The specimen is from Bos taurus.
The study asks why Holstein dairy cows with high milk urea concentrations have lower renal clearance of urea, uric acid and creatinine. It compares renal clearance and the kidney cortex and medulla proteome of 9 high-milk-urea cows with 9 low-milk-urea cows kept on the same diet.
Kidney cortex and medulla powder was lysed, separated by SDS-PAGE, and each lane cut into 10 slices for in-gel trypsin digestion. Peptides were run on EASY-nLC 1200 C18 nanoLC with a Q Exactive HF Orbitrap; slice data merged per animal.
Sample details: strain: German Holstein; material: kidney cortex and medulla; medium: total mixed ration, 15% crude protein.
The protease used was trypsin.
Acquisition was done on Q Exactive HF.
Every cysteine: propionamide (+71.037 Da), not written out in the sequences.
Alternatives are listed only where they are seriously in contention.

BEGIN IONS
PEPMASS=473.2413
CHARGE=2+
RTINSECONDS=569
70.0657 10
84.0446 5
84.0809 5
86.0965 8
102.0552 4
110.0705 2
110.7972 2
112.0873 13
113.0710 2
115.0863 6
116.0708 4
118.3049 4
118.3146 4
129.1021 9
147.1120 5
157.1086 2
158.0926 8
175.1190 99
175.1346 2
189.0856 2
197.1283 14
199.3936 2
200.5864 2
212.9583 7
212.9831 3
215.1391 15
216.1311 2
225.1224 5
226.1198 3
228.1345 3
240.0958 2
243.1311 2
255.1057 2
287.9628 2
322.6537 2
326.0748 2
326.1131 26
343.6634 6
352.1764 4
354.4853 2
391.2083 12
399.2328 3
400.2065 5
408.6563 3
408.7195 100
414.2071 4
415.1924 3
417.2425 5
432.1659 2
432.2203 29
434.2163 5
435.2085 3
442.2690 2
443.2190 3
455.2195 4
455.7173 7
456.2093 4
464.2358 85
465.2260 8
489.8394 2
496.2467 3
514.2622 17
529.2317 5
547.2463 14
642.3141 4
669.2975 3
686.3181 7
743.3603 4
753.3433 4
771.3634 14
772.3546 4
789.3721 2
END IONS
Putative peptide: EIRDQER (confident)
Mods: none
Monoisotopic mass: 944.4676 Da
Intensity explained: 69%
Bond coverage: 6 of 6
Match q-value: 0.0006
Organism: Bos taurus
Residues the ladder does not order: none
Marked peaks: 408.72 -> y6²⁺, 175.12 -> y1, 464.24 -> prec-H2O²⁺, 432.22 -> y3, 514.26 -> b4, 215.14 -> a2, 771.36 -> b6, 547.25 -> y4, 112.09 -> imm R-NH3, 158.09 -> y1-NH3, 86.10 -> imm L/I, 686.32 -> y5-NH3, 343.66 -> y5-NH3²⁺, 225.12 -> b2-H2O, 529.23 -> y4-H2O, 84.04 -> imm E-H2O, 400.21 -> y6-NH3²⁺, 102.06 -> a1, 414.21 -> y3-H2O, 642.31 -> b5, 352.18 -> y5²⁺, 399.23 -> b3, 415.19 -> y3-NH3, 496.25 -> b4-H2O, 243.13 -> b2, 157.11 -> y1-H2O